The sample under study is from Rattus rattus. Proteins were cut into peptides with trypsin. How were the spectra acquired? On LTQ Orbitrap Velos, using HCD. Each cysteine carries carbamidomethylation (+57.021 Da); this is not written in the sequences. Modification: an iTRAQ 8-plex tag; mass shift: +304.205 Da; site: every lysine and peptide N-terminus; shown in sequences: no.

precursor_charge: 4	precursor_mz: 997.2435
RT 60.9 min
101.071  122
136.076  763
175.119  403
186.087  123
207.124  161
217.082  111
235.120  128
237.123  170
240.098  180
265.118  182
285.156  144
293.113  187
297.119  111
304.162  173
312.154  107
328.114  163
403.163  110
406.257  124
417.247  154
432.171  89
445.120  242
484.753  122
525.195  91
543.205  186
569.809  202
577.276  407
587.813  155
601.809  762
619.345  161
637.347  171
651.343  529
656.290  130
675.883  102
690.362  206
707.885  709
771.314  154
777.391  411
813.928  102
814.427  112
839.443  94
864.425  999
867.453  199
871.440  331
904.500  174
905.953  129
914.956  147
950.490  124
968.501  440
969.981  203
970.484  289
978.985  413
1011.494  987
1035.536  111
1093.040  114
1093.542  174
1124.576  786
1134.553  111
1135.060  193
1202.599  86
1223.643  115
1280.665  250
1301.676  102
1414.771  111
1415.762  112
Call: TGGM(+15.99)TVTPHVLPDDSQLDTYEQGVLFSSLCLER [secure, 99%]
PTMs: oxidation on M4
Elemental formula: C165[13C]7H273N44[15N]O59S2
Theoretical neutral mass: 3984.9392 Da
Precursor mass error: +1.4 ppm
Explained intensity: 87%
Source protein: Presequence protease, mitochondrial (Pitrm1, A0A0G2K6D5)
Precursor neutral mass: 3984.945 Da
Order not shown by the fragments: G2-V6, P8-H9, P12-D13, T19-Q22
Assignments:
101.071  122 = immonium Q
136.076  763 = immonium Y
175.119  403 = y1
186.087  123 = QG internal
207.124  161 = PH-CO internal
217.082  111 = DT internal
235.120  128 = PH internal
237.123  170 = TY-CO internal
240.098  180 = ?
265.118  182 = TY internal
285.156  144 = QGV internal
293.113  187 = YE internal
297.119  111 = ?
304.162  173 = y2
312.154  107 = ?
328.114  163 = PDD internal
403.163  110 = CLE internal
406.257  124 = b1
417.247  154 = y3
432.171  89 = ?
445.120  242 = ?
484.753  122 = ?
525.195  91 = ?
543.205  186 = PDDSQ internal
569.809  202 = ?
577.276  407 = y4
587.813  155 = ?
601.809  762 = b9^2
619.345  161 = ?
637.347  171 = ?
651.343  529 = b10^2
656.290  130 = PDDSQL internal
675.883  102 = ?
690.362  206 = y5
707.885  709 = b11^2
771.314  154 = ?
777.391  411 = y6
813.928  102 = b13^2
814.427  112 = b13^2+i
839.443  94 = ?
864.425  999 = y7
867.453  199 = b6
871.440  331 = b14^2
904.500  174 = b7-CH4SO
905.953  129 = b15-H2O^2
914.956  147 = b15^2
950.490  124 = b7-H2O
968.501  440 = b7
969.981  203 = b16-H2O^2
970.484  289 = b16-H2O^2+i
978.985  413 = b16^2
1011.494  987 = y8
1035.536  111 = b17^2
1093.040  114 = b18^2
1093.542  174 = b18^2+i
1124.576  786 = y9
1134.553  111 = b19-H2O^2
1135.060  193 = b19-NH3^2
1202.599  86 = ?
1223.643  115 = y10
1280.665  250 = y11
1301.676  102 = b10
1414.771  111 = b11
1415.762  112 = b11+i